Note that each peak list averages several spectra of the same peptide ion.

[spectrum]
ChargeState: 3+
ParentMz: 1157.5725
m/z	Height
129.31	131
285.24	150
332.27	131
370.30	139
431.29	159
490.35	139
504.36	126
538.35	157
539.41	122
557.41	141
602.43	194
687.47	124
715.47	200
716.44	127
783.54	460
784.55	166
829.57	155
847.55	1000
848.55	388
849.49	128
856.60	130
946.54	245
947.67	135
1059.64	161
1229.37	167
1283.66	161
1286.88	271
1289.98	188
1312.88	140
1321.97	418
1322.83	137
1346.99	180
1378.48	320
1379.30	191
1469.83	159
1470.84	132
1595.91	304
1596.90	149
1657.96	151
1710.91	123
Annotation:
332.27 → y3 +GQK
431.29 → y4 +V
847.55 → y8
946.54 → y9 +V
1059.64 → y10 +L
1283.66 → y12 +SH
1469.83 → y14 +AD
1229.37 → y23++
1286.88 → y24++ +N(+0.98)
1321.97 → y25++ +A
1378.48 → y26++ +L
602.43 → b7
715.47 → b8 +I
1312.88 → b26++
829.57 → y8-H2O
370.30 → a5
687.47 → a8 or b14++
848.55 → y8 isotope
947.67 → y9 isotope
1470.84 → y14 isotope
Top candidate: LAGGVGM(+15.99)ILAN(+0.98)TEESGEELIADSHLVPATM(+15.99)VGQK - good
Matched intensity: 59% | Backbone bonds with an ion: 12 of 33

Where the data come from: Source species: Zea mays. Which fragmentation method? HCD. Fragment tolerance: 0.5 m/z.